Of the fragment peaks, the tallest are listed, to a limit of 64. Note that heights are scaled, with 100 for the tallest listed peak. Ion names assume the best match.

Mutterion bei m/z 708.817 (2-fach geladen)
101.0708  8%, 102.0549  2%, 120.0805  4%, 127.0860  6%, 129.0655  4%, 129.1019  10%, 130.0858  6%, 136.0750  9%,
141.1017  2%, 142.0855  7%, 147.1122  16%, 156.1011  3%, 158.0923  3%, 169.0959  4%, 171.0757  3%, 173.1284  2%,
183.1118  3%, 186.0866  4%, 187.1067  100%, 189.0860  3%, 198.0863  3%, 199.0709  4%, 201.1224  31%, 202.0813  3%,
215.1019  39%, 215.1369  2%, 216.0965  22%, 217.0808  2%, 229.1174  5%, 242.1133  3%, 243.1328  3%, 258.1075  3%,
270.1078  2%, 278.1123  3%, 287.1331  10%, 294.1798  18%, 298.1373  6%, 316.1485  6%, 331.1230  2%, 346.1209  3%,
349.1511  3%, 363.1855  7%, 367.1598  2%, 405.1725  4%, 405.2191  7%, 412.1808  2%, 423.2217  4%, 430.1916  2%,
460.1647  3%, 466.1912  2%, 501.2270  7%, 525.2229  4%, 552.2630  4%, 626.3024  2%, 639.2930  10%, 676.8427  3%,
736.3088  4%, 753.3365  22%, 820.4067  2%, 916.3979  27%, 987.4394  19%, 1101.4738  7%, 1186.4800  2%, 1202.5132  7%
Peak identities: {"a2": 187.1067, "b2": 215.1019, "int VT": 201.1224, "y7": 916.3979, "y6": 753.3365, "int TN": 216.0965, "y8": 987.4394, "y2": 294.1798, "y1": 147.1122, "int TNA": 287.1331, "y5": 639.2930, "y1-H2O": 129.1019, "immonium Y": 136.0750, "b5": 501.2270, "y10": 1202.5132, "y9": 1101.4738, "b3-H2O": 298.1373, "y1-NH3": 130.0858, "b3": 316.1485, "int SE-H2O": 199.0709, "immonium F": 120.0805, "y3": 423.2217, "y4": 552.2630, "int NA": 186.0866, "y6-NH3": 736.3088, "int NSEE": 460.1647, "int NA-CO": 158.0923, "int NS": 202.0813, "int SEE": 346.1209, "int YN": 278.1123, "int SE-CO": 189.0860, "int VT-H2O": 183.1118, "int NAY": 349.1511, "int TN-H2O": 198.0863, "int SE": 217.0808, "int VT-CO": 173.1284, "immonium E": 102.0549, "int NSE": 331.1230, "b4": 430.1916, "b4-H2O": 412.1808}
Best match: DVTNAYNSEEFK [0.99]
Formula: C61H89N15O24 | Monoisotopic mass: 1415.6205 Da | Explained intensity: 83% | Bonds covered: 10 of 11 | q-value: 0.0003 | Observed mass: 1415.619 Da | Residues whose order the peaks leave open: D1-V2

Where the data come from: Digestion: trypsin. Data were collected on Q Exactive. The peak lists were processed by MaxQuant, which moves fragments of known charge to their 1+ m/z.